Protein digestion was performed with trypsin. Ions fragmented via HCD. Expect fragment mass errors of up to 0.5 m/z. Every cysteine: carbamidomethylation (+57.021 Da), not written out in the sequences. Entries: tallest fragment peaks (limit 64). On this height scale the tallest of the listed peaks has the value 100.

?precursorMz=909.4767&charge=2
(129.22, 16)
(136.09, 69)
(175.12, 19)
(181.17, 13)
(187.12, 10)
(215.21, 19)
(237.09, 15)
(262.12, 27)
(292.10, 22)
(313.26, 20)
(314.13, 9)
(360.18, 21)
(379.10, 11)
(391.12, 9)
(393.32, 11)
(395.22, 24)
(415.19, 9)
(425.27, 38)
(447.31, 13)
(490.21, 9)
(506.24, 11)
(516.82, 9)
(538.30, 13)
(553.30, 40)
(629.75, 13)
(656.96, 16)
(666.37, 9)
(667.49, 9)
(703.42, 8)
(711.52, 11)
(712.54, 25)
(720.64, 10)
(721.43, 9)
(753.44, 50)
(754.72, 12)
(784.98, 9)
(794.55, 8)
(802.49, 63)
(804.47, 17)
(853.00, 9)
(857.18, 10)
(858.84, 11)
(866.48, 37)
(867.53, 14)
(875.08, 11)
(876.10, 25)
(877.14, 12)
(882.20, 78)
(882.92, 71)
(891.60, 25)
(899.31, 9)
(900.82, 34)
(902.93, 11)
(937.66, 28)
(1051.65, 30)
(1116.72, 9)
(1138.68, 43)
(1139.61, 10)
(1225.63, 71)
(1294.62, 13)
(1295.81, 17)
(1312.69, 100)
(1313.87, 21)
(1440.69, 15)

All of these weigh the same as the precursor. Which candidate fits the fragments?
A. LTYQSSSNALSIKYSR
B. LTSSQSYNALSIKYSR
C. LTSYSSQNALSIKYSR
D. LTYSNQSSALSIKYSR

Answer: A, LTYQSSSNALSIKYSR.

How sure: 99%
Interpreted peaks: 175.12 -> y1, 262.12 -> y2, 425.27 -> y3, 553.30 -> y4, 666.37 -> y5, 753.44 -> y6, 866.48 -> y7, 937.66 -> y8, 1051.65 -> y9, 1138.68 -> y10, 1225.63 -> y11, 1312.69 -> y12, 656.96 -> y12 2+, 1440.69 -> y13, 802.49 -> y14 2+, 853.00 -> y15 2+, 215.21 -> b2, 506.24 -> b4, 360.18 -> b3-H2O, 187.12 -> a2, 900.82 -> precursor-H2O 2+, 136.09 -> immonium Y, 867.53 -> y7 iso1, 1139.61 -> y10 iso1, 1313.87 -> y12 iso1